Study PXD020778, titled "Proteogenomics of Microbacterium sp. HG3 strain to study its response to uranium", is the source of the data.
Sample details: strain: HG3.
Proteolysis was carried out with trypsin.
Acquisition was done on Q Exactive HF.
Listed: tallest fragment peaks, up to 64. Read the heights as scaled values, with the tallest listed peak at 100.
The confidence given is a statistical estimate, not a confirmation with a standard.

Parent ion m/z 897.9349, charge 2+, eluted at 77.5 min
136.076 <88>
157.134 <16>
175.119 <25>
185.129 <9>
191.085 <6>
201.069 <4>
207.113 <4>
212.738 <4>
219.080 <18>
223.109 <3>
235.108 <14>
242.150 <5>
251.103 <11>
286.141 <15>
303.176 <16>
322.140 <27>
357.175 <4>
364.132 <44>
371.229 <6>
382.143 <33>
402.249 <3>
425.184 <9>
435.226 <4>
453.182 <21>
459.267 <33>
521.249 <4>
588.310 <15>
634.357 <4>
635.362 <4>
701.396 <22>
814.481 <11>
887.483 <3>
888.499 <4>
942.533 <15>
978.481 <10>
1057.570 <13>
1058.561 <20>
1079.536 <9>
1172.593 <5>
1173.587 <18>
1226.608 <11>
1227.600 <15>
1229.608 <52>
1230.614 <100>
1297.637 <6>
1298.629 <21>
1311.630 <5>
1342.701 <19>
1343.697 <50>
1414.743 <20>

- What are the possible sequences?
  1) MSYALGDDQLLEGVQR (0.99)

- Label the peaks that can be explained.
  immonium Y (136.076), internal-AL-CO (157.134), y1 (175.119), internal-AL (185.129), a2 (191.085), b2-H2O (201.069), internal-YA-CO (207.113), b2 (219.080), internal-SY-CO (223.109), internal-YA (235.108), internal-QL (242.150), internal-SY (251.103), internal-LGD (286.141), y2 (303.176), internal-SYA (322.140), internal-DQL (357.175), b3-H2O (364.132), b3 (382.143), y3 (402.249), a4 (425.184), internal-SYAL (435.226), b4 (453.182), y4 (459.267), y5 (588.310), y6 (701.396), y7 (814.481), y8 (942.533), y9 (1057.570), y10 (1172.593), y11 (1229.608), y12 (1342.701)

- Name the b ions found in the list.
  b2, b3 and b4.